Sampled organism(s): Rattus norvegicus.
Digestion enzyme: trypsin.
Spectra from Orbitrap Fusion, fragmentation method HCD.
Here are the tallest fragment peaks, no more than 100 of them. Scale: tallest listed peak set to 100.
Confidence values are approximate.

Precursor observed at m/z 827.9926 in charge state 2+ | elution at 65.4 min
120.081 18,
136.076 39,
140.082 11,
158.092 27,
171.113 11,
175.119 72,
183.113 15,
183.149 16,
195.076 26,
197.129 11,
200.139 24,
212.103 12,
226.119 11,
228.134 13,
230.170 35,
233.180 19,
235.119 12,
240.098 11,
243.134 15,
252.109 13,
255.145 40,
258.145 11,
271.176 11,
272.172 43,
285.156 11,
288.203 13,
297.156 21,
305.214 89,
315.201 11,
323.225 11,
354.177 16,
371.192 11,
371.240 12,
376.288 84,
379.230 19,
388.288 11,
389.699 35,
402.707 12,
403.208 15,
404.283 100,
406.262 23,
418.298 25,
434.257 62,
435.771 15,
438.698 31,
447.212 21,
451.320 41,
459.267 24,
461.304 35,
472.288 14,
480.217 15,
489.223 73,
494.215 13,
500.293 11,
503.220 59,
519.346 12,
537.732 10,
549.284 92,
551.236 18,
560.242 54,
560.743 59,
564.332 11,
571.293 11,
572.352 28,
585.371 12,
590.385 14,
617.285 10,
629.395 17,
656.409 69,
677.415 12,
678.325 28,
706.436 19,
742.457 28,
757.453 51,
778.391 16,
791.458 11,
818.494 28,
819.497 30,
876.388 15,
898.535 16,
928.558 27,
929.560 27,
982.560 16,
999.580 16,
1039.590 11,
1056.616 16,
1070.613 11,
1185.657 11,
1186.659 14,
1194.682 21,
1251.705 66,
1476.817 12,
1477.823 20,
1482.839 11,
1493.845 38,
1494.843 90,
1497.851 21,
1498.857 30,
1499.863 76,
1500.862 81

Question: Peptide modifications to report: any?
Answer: Yes. What should be reported: a TMTpro tag on the N-terminus.

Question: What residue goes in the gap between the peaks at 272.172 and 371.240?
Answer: The residue mass of valine (V) is 99.068, which matches the gap of 99.068.

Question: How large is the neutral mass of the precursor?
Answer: 1653.971 Da, which is the difference m/z − 1.00728 multiplied by 2.

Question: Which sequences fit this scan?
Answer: (+304.21)-VGPAQIEALTVPR - 99%

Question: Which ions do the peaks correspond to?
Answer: y1 (175.119); y2 (272.172); y3 (371.240); y4 (472.288); y5 (585.371); y6 (656.409); y8 (898.535); y11 (1194.682); y12 (1251.705); b1 (404.283); b2 (461.304); b4 (629.395); b5 (757.453); b7 (999.580); b8 (1070.613); y1-NH3 (158.092); y2-NH3 (255.145); b7-NH3 (982.560); a1 (376.288); int GPA (226.119); int PAQ (297.156); int GPAQ (354.177); int QIE (371.192); intact tag (305.214)

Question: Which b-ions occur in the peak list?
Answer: b1, b2, b4, b5, b7 and b8.

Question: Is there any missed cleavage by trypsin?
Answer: Missed cleavages: none.